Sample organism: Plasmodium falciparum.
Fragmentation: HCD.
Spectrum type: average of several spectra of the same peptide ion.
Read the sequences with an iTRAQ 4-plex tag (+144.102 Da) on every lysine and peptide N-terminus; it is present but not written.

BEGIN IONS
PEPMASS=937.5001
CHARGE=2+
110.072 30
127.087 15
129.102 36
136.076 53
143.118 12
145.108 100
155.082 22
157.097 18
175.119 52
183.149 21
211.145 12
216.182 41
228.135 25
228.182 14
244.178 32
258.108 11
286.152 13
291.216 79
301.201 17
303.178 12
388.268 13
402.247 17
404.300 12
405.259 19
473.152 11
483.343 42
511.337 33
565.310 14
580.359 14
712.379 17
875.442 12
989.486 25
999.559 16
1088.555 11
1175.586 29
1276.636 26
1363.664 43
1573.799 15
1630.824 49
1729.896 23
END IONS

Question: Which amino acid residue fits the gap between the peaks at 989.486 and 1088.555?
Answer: gap=99.069; residue=valine (V); residue mass=99.068

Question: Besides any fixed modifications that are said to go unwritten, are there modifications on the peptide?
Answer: No, nothing to report.

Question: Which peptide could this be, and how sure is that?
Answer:
1. VGPISTSVNYFYVQR - 99%

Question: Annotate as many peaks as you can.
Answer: 127.09 internal GP-CO, 136.08 immonium Y, 145.11 tag ion, 155.08 internal GP, 175.12 y1, 183.15 internal PI-CO, 211.15 internal PI, 216.18 a1, 228.14 internal VQ, 244.18 b1, 286.15 y2-NH3, 301.20 b2, 303.18 y2, 402.25 y3, 483.34 a4, 511.34 b4, 565.31 y4, 580.36 b5-H2O, 712.38 y5, 875.44 y6, 989.49 y7, 999.56 b9, 1088.56 y8, 1175.59 y9, 1276.64 y10, 1363.66 y11, 1573.80 y13, 1630.82 y14

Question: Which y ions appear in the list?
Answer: y1, y2, y3, y4, y5, y6, y7, y8, y9, y10, y11, y13 and y14.